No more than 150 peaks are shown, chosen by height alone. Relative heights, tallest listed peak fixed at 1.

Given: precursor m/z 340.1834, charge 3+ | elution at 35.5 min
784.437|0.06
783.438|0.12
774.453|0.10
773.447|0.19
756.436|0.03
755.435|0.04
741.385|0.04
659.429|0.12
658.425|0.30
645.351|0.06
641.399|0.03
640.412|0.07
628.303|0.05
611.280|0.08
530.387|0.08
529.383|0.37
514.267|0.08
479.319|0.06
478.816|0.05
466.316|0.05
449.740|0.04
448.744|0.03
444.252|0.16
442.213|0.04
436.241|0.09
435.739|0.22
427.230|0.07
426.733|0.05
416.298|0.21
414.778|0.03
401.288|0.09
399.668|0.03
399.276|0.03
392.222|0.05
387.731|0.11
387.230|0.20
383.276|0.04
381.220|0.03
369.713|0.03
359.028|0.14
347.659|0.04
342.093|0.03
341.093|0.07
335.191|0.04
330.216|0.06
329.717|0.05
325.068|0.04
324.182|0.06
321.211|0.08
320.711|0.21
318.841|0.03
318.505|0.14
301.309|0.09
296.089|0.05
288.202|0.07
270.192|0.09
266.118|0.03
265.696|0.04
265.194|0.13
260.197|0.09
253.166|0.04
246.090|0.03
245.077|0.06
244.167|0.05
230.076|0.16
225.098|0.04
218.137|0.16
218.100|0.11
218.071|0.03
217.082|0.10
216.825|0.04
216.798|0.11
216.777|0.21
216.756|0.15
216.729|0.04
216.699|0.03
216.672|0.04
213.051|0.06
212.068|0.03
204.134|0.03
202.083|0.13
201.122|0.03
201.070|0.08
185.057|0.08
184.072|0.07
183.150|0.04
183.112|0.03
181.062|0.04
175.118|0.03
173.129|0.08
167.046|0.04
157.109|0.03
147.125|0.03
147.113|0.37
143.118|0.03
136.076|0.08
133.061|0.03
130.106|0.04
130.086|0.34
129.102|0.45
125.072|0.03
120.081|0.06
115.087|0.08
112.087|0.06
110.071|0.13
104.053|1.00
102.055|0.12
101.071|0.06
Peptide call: MNDELRLK
Est. probability: 99%
Formula: C42H75N13O14S
Intensity explained: 58%
Bond coverage: 7 of 7
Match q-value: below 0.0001
Protein match: CAP-Gly domain-containing linker protein 1 (Clip1, Q922J3)
Neutral mass: 1017.528 Da
Identified fragments:
  147.113 y1
  260.197 y2
  416.298 y3
  529.383 y4
  265.194 y4++
  658.425 y5
  329.717 y5++
  773.447 y6
  387.230 y6++
  444.252 y7++
  246.090 b2
  129.102 y1-H2O
  130.086 y1-NH3
  399.276 y3-NH3
  640.412 y5-H2O
  641.399 y5-NH3
  320.711 y5-H2O++
  755.435 y6-H2O
  435.739 y7-NH3++
  202.083 internal-ND-CO
  217.082 internal-DE-CO
  230.076 internal-ND
  245.077 internal-DE
  270.192 internal-LR
  383.276 internal-LRL
  102.055 immonium E
  104.053 immonium M
  112.087 immonium R-NH3
  130.106 y1-H2O iso1
  265.696 y4++ iso1
  321.211 y5-H2O++ iso1
  387.731 y6++ iso1
  436.241 y7-NH3++ iso1
  530.387 y4 iso1
  659.429 y5 iso1
  756.436 y6-H2O iso1
  774.453 y6 iso1

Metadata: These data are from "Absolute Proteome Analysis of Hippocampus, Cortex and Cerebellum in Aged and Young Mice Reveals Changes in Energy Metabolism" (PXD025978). Sample origin: Mus musculus. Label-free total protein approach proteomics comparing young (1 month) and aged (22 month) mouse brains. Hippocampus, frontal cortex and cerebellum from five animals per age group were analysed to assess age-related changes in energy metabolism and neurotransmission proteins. The sample: strain: C57BL/10J; extract: SDS lysate, MED FASP LysC and trypsin digest. The digesting enzyme was trypsin. These are HCD spectra acquired on Q Exactive HF.